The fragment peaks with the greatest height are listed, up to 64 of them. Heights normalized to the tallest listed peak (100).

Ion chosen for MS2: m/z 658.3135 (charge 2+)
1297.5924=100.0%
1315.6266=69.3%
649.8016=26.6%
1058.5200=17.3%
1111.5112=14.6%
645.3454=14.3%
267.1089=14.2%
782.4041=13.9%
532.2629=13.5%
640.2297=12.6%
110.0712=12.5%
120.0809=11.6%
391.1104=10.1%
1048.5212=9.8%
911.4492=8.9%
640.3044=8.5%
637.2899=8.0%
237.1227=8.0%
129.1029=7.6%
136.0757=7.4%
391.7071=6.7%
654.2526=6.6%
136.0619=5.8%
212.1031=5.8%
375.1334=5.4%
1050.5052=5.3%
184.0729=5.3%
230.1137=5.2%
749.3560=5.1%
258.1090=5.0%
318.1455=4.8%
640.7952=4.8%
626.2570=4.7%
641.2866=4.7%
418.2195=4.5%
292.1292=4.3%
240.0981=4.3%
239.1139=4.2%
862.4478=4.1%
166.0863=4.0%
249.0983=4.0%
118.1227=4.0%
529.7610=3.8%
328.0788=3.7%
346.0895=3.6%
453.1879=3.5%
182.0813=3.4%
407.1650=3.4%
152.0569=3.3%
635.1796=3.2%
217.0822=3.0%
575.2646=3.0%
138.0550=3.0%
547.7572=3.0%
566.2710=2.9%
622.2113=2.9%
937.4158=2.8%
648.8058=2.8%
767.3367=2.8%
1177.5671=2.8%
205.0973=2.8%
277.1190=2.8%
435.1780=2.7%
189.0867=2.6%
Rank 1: QEFEHINGRW [very high, 99%]
Modifications: none; Precursor error: +1.5 ppm; Share of listed intensity explained: 42%; Bond coverage: 7 of 9; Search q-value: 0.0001; Protein match: Chromodomain-helicase-DNA-binding protein 3 (CHD3, Q12873); Protein's organism: Homo sapiens; Precursor neutral mass: 1314.612 Da; Order not fixed by the main ion series: Q1-E2, G8-R9
Annotation: prec+ = 1315.63, prec-NH3++ = 649.80, y8+ = 1058.52, y5+ = 645.35, y6+ = 782.40, y4+ = 532.26, imm H = 110.07, imm F = 120.08, y7+ = 911.45, y6++ = 391.71, b5-NH3+ = 654.25, a2+ = 230.11, b2+ = 258.11, y3+ = 418.22, b2-H2O+ = 240.10, y8++ = 529.76, b9-NH3++ = 547.76, b8-H2O+ = 937.42, b6-NH3+ = 767.34, y1+ = 205.10

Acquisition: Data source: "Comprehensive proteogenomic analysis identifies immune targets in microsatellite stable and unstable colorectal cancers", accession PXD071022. The specimen is from Homo sapiens. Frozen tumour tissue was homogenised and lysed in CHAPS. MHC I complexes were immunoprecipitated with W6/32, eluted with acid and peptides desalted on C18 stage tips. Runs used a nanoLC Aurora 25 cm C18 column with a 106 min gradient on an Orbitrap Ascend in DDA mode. Sample details: material: primary tumor tissue (sigmoid colon); clinical group: colon adenocarcinoma; extract: HLA class I peptides (W6/32 immunoprecipitation). Was there a digestion step? No, the peptides were measured without protease treatment. The experiment used Orbitrap Ascend as its mass spectrometer.